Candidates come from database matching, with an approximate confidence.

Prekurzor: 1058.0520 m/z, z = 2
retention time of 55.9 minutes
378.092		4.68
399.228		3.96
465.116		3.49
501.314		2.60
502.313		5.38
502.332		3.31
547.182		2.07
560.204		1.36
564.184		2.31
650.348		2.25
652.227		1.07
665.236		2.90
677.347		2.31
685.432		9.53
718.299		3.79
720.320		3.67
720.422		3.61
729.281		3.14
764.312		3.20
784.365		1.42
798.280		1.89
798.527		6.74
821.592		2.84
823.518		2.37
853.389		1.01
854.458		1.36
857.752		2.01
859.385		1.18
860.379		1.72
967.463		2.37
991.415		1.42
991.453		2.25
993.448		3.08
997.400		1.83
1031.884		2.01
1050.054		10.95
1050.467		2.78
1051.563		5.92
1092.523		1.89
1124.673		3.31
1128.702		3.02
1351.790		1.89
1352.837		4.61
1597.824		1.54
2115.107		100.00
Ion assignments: 501.314 y5 | 685.432 y7 +AI | 798.527 y8 +L | 1124.673 y12 | 1351.790 y14 +LN | 378.092 b3 +C[+57.0215]C[+57.0215]G | 564.184 b5 +VS | 764.312 b7 +SI | 991.415 b9 +LN | 859.385 b8-H2O | 2115.107 precursor
What it could be:
1) C[+57.0215]C[+57.0215]GVSSILNGPATLAIGGVLR (0.90)
Elemental formula: C89H155N27O28S2
Calculated monoisotopic mass: 2114.0976 Da
Precursor mass error: -3.9 ppm
Matched intensity: 58%
Source protein: TonB-dependent receptor (CCNA_01042, A0A0H3C705)
Position in protein: 253-273
Organism: Caulobacter vibrioides
Measured neutral mass: 2114.089 Da

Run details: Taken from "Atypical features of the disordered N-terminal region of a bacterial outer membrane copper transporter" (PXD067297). The origin of the sample is Caulobacter vibrioides NA1000. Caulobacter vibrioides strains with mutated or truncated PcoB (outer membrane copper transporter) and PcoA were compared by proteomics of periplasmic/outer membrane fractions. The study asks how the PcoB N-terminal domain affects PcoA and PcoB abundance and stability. Conditions of this sample: strain: NA1000; medium: PYE. The protease here was trypsin. The mass spectrometer was timsTOF Pro.